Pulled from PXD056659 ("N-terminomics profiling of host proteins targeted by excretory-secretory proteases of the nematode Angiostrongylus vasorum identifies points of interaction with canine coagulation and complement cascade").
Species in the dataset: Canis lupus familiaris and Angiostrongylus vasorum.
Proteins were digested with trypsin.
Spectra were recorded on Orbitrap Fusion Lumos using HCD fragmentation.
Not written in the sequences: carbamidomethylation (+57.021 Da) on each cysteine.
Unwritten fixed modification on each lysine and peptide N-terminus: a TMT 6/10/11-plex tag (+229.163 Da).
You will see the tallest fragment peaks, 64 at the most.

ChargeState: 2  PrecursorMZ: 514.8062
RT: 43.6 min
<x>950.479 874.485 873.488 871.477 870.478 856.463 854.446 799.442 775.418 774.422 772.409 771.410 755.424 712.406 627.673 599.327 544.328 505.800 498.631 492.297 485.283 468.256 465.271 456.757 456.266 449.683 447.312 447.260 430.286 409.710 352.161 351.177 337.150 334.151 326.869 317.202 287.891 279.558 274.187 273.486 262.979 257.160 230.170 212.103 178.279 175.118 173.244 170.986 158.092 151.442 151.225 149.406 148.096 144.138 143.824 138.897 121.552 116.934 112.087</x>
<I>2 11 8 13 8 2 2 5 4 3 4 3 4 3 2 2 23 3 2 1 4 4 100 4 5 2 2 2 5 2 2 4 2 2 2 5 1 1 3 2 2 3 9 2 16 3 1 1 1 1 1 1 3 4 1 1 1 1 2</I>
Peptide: SLNPNRV, 0.95
PTMs: only the fixed ones | Calculated monoisotopic mass: 1027.5977 Da | Matched intensity: 25% | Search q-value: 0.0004 | Observed mass: 1027.598 Da | Residues whose order the peaks leave open: P4-N5
What each peak is:
544.328 → b3+
230.170 → tag ion
456.266 → b6++
430.286 → b2+
317.202 → b1+
468.256 → y4-NH3+
485.283 → y4+
755.424 → b5+
712.406 → y6+
505.800 → prec-H2O++
274.187 → y2+
257.160 → y2-NH3+
599.327 → y5+
112.087 → imm R-NH3
447.260 → b6-H2O++